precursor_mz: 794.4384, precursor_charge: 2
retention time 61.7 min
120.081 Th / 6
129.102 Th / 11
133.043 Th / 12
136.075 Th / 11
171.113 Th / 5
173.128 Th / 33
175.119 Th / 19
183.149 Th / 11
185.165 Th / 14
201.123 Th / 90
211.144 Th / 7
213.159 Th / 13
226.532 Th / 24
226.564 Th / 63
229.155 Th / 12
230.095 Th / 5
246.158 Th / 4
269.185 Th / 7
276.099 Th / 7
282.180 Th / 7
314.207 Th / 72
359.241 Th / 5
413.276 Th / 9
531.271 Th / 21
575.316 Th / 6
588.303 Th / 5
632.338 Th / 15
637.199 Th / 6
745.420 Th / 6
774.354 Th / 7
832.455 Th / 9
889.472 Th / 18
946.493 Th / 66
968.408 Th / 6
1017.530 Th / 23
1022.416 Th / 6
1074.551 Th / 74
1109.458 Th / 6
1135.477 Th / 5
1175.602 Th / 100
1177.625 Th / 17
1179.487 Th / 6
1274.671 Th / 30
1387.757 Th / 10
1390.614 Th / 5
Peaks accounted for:
mz,ion
175.119,y1
246.158,y2
359.241,y3
575.316,y5
632.338,y6
745.420,y7
832.455,y8
889.472,y9
946.493,y10
1017.530,y11
1074.551,y12
1175.602,y13
588.303,y13(2+)
1274.671,y14
1387.757,y15
201.123,b2
314.207,b3
413.276,b4
173.128,a2
171.113,int. IG
185.165,int. VL-CO
213.159,int. VL
First choice: TVLVTGAGGSIGSEIAR
Confidence: 99%
Calculated monoisotopic mass: 1586.8628 Da
Share of listed intensity explained: 70%
Source protein: Polysaccharide biosynthesis protein (CBS1_08365, A0AAE5XDH3)
Position in protein: 296-312
Precursor neutral mass: 1586.862 Da
Order taken from the database: T1-V2, S13-E14

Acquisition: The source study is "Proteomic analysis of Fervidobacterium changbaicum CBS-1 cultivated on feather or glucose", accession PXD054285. Derived from Fervidobacterium changbaicum. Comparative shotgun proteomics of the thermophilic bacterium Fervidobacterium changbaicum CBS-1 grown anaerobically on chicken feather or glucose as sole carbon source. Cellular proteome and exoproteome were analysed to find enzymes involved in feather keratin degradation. Experimental condition: strain: CBS-1; genome: CP026721. The enzyme used for digestion was trypsin. Instrument = Orbitrap Exploris 480.